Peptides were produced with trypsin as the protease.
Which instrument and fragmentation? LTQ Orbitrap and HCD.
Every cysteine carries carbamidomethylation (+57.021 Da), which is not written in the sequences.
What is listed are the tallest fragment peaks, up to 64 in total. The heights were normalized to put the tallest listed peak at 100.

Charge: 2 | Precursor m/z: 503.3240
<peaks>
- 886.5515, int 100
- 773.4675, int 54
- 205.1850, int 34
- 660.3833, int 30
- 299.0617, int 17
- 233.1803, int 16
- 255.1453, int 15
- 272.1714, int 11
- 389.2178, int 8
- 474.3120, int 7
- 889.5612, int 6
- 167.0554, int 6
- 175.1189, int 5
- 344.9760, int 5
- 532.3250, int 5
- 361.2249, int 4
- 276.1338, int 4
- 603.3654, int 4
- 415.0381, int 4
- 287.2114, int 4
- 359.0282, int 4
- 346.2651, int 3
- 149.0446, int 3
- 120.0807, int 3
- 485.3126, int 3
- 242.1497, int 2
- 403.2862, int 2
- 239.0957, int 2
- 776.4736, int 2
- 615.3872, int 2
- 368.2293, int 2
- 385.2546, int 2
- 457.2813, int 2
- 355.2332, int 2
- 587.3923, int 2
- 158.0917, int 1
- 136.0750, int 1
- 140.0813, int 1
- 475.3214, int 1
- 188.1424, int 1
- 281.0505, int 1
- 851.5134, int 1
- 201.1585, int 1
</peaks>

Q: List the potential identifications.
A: [+32.0564]-SLLGAFIPR, 90%

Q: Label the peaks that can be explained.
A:
120.0807,immonium F
158.0917,y1-NH3
175.1189,y1
205.1850,a2
233.1803,b2
242.1497,int(LGA)
255.1453,y2-NH3
272.1714,y2
276.1338,int(GAF)
346.2651,b3
355.2332,int(LLGA)
368.2293,y3-NH3
385.2546,y3
389.2178,int(LGAF)
403.2862,b4
532.3250,y4
603.3654,y5
660.3833,y6
773.4675,y7
886.5515,y8

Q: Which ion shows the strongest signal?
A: The ion y8 gives the peak at m/z 886.5515; it corresponds to the last 8 residues (LLGAFIPR), charge 1+.

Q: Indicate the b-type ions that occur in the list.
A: b2, b3 and b4.

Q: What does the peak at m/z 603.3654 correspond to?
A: m/z 603.3654 is labelled y5, which refers to the last 5 residues (AFIPR), charge 1+.

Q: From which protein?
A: Testican-1 (Spock1, Q62288), residues 331 to 339.